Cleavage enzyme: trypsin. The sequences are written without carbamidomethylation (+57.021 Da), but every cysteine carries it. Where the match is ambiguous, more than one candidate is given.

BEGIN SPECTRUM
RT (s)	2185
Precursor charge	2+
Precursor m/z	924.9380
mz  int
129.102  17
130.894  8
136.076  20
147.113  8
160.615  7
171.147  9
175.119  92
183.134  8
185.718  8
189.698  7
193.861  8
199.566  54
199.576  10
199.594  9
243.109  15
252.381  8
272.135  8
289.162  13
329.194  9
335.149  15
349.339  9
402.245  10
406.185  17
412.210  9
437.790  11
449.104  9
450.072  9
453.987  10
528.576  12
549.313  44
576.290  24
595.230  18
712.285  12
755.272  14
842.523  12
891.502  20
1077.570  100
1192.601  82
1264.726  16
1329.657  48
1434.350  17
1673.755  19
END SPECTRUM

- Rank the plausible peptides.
  QNYNHDGEQTIFINR, probability 99%

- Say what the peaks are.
  136.076: imm(Y), 175.119: y1, 243.109: b2, 272.135: y2-NH3, 289.162: y2, 402.245: y3, 549.313: y4, 755.272: b6-NH3, 891.502: y7, 1077.570: y9, 1192.601: y10, 1329.657: y11

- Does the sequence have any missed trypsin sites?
  Count: 0.

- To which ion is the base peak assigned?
  The peak at m/z 1077.570 belongs to y9, i.e. the last 9 residues (GEQTIFINR), charge 1+.

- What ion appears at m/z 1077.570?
  At m/z 1077.570: y9, corresponding to the last 9 residues (GEQTIFINR), charge 1+.

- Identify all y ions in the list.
  y1, y2, y3, y4, y7, y9, y10 and y11.